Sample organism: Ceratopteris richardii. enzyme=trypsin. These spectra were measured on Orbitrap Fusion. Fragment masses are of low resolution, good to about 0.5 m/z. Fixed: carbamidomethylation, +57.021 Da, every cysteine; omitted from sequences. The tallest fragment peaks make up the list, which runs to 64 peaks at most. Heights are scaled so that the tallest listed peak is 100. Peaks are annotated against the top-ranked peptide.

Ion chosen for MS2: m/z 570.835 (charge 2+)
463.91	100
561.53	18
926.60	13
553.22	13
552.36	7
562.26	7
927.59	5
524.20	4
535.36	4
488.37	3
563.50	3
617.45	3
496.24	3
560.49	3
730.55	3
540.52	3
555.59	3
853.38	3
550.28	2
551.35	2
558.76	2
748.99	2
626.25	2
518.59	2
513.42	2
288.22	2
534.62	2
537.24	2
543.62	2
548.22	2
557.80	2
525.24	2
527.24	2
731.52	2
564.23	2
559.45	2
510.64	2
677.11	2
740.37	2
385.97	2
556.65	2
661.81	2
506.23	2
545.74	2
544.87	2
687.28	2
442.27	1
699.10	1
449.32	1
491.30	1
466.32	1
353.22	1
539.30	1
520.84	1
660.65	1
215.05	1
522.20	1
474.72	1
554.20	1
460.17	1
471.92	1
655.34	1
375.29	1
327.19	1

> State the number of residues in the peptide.
Length: 10 residues.

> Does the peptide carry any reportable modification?
No.

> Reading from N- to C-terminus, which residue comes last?
Arginine, R.

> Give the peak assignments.
288.22 → y2 +LR
488.37 → y4 +SL
617.45 → y5 +E
730.55 → y6 +I
926.60 → y8 +PV
463.91 → y8^2+
513.42 → y9^2+ +V
524.20 → b5
853.38 → b8 +ESL
561.53 → precursor-H2O^2+
525.24 → b5 isotope
927.59 → y8 isotope

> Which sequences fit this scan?
DVPVIESLLR [firm, 99%]